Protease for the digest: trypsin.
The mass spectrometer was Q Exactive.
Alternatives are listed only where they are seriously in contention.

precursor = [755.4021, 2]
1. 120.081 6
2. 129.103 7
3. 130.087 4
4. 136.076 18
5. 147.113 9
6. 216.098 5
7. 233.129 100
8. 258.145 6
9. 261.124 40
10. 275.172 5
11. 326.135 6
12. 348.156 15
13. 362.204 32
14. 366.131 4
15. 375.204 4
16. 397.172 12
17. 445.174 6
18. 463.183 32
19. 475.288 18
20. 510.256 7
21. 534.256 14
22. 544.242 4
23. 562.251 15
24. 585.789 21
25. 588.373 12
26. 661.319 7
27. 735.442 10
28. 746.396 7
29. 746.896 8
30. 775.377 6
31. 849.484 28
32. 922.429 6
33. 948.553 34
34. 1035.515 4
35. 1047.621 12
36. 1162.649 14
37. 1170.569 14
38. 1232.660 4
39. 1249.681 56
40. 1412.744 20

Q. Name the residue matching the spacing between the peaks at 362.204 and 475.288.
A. Subtraction gives 113.084, which matches the residue mass of leucine or isoleucine (L/I) (113.084).

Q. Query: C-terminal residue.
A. The residue is lysine (K).

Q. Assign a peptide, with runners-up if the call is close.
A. PYSDVVNFLLSQK [confident]

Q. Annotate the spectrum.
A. 147.113 y1, 275.172 y2, 362.204 y3, 475.288 y4, 588.373 y5, 735.442 y6, 849.484 y7, 948.553 y8, 1047.621 y9, 1162.649 y10, 1249.681 y11, 1412.744 y12, 261.124 b2, 348.156 b3, 463.183 b4, 562.251 b5, 661.319 b6, 922.429 b8, 1035.515 b9, 129.103 y1-H2O, 130.087 y1-NH3, 258.145 y2-NH3, 1232.660 y11-NH3, 445.174 b4-H2O, 544.242 b5-H2O, 233.129 a2, 534.256 a5, 746.396 precursor-H2O^2+, 746.896 precursor-NH3^2+, 216.098 int. SQ, 366.131 int. YSD, 375.204 int. NFL, 120.081 Imm-F, 136.076 Imm-Y

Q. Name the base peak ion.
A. The signal at m/z 233.129 corresponds to a2, namely the first 2 residues (PY), charge 1+, minus CO.

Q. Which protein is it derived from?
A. Thiol:disulfide interchange protein (dsbA, A0A6L9JK43), residues 195 to 207.

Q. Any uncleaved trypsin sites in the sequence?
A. Missed sites: 0.

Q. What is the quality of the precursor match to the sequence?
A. Error in ppm: +1.4 (calculated m/z 755.4010).